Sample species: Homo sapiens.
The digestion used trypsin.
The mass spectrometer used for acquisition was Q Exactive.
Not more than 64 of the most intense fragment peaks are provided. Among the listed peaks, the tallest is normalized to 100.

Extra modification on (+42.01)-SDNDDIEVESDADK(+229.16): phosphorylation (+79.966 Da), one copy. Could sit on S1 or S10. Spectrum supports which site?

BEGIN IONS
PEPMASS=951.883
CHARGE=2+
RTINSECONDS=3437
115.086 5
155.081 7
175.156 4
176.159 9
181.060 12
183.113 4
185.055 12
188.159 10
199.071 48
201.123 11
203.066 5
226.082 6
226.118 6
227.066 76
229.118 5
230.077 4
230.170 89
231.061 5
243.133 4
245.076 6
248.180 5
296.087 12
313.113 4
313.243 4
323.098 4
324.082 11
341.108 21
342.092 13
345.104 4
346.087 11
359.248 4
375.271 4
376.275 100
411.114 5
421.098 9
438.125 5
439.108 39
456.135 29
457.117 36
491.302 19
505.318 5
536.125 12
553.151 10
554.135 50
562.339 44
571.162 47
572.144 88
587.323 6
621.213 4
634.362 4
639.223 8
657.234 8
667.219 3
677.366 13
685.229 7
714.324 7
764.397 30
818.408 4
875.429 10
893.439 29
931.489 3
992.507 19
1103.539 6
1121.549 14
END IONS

The modified site is S1, giving (+42.01)-S(+79.97)DNDDIEVESDADK(+229.16). The fragment evidence, y5 at 764.397, y6 at 893.439 and y7 at 992.507, agrees with S1 but not with S10.

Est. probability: 0.90
What each peak is: 376.275 (y1), 230.170 (cleaved tag), 227.066 (b2-H3PO4), 571.162 (b5-H3PO4), 562.339 (y3), 764.397 (y5), 456.135 (b4-H3PO4), 893.439 (y6), 341.108 (b3-H3PO4), 992.507 (y7), 491.302 (y2), 1121.549 (y8), 677.366 (y4), 185.055 (internal SD-H2O), 201.123 (internal DI-CO), 875.429 (y6-H2O), 1103.539 (y8-H2O), 231.061 (internal DD), 203.066 (internal SD), 229.118 (internal DI), 345.104 (internal DND), 230.077 (internal DN), 243.133 (internal IE), 359.248 (y1-NH3)